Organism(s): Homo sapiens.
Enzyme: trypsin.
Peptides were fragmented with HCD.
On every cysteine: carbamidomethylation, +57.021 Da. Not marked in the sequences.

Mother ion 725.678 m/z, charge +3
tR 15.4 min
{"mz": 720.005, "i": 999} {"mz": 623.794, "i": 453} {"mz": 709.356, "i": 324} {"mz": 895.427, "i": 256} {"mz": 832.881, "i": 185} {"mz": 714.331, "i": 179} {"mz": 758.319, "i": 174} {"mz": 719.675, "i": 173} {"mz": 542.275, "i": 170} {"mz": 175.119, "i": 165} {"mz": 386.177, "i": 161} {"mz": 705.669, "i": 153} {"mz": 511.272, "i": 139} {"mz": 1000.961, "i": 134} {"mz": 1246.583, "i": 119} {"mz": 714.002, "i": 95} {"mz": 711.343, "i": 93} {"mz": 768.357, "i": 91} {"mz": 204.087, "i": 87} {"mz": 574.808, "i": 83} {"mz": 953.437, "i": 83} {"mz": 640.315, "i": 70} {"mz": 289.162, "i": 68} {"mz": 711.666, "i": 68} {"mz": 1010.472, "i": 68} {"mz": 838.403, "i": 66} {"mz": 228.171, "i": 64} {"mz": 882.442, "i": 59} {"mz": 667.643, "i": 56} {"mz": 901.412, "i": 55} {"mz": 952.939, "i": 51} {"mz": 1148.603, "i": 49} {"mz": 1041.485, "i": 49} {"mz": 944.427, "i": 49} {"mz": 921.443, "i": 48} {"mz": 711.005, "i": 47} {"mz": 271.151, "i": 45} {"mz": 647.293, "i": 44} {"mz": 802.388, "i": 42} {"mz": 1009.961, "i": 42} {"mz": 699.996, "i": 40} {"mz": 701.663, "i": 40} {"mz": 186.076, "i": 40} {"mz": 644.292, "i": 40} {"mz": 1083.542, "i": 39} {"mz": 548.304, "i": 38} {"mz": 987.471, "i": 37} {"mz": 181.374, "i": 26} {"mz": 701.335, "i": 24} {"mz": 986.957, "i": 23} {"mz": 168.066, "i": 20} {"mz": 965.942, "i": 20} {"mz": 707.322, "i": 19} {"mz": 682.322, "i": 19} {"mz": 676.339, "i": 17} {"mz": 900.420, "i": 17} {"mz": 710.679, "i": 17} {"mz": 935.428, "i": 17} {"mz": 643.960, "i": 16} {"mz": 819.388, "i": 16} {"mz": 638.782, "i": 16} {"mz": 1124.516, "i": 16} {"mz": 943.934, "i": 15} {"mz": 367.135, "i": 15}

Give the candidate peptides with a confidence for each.
GGRDWGEHNQRLEEHQAR [99%]

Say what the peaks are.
{"y_1": 175.119, "b_3": 271.151, "b_4": 386.177, "y_4": 511.272, "b_11-NH3 2+": 638.782, "y_5": 640.315, "b_11 2+": 647.293, "y_11 2+": 709.356, "parent-H2O 3+": 719.675, "parent-NH3 3+": 720.005, "b_7": 758.319, "b_13 2+": 768.357, "y_13 2+": 802.388, "b_14 2+": 832.881, "y_7": 882.442, "y_14 2+": 895.427, "b_15 2+": 901.412, "y_15-H2O 2+": 943.934, "y_15-NH3 2+": 944.427, "y_15 2+": 952.939, "y_15 2+ iso1": 953.437, "b_17 2+": 1000.961}